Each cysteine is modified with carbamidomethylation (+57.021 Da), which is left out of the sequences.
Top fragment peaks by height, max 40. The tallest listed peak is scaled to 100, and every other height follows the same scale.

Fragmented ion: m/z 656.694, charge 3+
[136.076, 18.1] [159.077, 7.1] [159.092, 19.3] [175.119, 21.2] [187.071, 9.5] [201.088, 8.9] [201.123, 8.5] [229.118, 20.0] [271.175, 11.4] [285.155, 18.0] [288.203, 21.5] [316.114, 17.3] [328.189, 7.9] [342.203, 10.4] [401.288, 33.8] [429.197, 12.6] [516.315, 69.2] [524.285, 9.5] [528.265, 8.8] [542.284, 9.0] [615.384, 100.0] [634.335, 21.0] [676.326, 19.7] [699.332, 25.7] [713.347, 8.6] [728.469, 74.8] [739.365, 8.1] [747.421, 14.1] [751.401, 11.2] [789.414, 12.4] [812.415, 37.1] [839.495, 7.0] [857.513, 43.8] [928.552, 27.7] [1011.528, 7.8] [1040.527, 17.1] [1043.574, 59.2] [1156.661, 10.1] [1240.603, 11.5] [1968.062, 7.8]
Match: VGQVDAELLDAELVDLLR (0.99)
Formula: C86H146N22O30; Calculated monoisotopic mass: 1967.0575 Da; Intensity explained: 81%; Cleavages seen: 12 of 17; Protein's organism: Sordaria macrospora; Precursor neutral mass: 1967.060 Da
Fragment annotation: 615.384 (y5) | 728.469 (y6) | 516.315 (y4) | 1043.574 (y9) | 857.513 (y7) | 812.415 (b8) | 401.288 (y3) | 928.552 (y8) | 699.332 (b7) | 288.203 (y2) | 175.119 (y1) | 229.118 (internal-LD) | 285.155 (b3) | 316.114 (internal-DAE) | 1040.527 (b10) | 429.197 (internal-DAEL) | 1240.603 (b12) | 271.175 (y2-NH3) | 342.203 (internal-LLD) | 1156.661 (y10) | 187.071 (internal-DA) | 201.088 (internal-AE) | 201.123 (internal-LD-CO) | 328.189 (internal-LVD) | 1968.062 (parent) | 159.077 (internal-DA-CO) | 839.495 (y7-H2O)

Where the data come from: Species sampled: Sordaria macrospora. Sample conditions: material: mycelium; medium: biomalt maize medium (BMM), liquid; time: 3 days growth; extract: anti-TagRFP-T pulldown, in-gel tryptic digest. Protease: trypsin. Acquisition was done on Q Exactive HF. The software merged each recognised isotope cluster into one peak at charge 1.